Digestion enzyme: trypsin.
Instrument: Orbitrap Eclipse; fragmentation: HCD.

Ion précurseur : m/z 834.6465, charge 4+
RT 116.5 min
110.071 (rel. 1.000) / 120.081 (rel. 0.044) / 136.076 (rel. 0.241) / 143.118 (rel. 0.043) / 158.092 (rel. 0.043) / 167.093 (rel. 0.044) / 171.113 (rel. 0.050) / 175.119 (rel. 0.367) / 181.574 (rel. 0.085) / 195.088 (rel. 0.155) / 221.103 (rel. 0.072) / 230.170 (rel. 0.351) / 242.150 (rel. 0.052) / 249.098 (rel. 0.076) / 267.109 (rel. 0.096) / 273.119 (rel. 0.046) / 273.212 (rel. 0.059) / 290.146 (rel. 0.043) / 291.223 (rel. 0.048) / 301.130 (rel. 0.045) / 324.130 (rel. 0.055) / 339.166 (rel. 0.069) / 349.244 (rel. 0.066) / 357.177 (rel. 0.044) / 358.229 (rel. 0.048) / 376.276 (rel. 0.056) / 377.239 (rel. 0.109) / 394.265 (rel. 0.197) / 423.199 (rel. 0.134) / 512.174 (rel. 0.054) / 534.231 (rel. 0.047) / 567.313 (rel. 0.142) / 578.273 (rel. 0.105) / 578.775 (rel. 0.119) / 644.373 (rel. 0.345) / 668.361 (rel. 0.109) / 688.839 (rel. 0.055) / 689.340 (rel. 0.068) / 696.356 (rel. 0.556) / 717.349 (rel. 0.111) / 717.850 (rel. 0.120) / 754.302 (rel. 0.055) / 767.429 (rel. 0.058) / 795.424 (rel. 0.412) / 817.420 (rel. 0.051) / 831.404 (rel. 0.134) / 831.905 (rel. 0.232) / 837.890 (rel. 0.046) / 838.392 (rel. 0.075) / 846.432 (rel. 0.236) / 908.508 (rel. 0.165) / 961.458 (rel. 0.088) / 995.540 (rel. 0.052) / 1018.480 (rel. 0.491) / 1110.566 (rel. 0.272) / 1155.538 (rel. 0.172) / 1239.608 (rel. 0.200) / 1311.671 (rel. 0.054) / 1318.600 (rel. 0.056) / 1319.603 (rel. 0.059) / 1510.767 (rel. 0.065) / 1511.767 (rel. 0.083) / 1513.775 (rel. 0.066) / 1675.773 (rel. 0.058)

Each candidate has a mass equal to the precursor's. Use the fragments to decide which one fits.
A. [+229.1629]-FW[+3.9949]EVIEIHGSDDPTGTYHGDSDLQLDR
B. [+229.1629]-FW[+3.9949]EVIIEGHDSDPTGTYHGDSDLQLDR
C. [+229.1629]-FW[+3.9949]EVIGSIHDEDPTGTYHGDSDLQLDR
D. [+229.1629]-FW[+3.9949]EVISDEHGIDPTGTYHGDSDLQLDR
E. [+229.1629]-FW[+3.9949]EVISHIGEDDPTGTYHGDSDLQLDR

D. Series b and y, matched ions: 16 for A, 16 for B, 16 for C, 21 for D and 17 for E.

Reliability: 90%
Annotated peaks: 110.07 (H immonium), 120.08 (F immonium), 136.08 (Y immonium), 143.12 (internal-GI-CO), 158.09 (y1-NH3), 167.09 (internal-HG-CO), 171.11 (internal-GI), 175.12 (y1), 195.09 (internal-HG), 230.17 (whole tag), 242.15 (internal-LQ), 249.10 (internal-EH-H2O), 267.11 (internal-EH), 273.12 (y2-NH3), 290.15 (y2), 301.13 (internal-YH), 324.13 (internal-EHG), 349.24 (a1), 357.18 (internal-DLQ), 377.24 (b1), 423.20 (internal-HGID), 567.31 (b2), 578.27 (y10++), 578.78 (y10++ M+1), 644.37 (y5), 668.36 (a3), 688.84 (b9++), 689.34 (b9++ M+1), 696.36 (b3), 717.35 (b10++), 717.85 (b10++ M+1), 767.43 (a4), 795.42 (b4), 831.40 (b12++), 831.91 (b12++ M+1), 837.89 (y15++), 838.39 (y15++ M+1), 846.43 (y7), 908.51 (b5), 961.46 (y8), 995.54 (b6), 1018.48 (y9), 1110.57 (b7), 1155.54 (y10), 1239.61 (b8), 1318.60 (y11), 1319.60 (y11 M+1)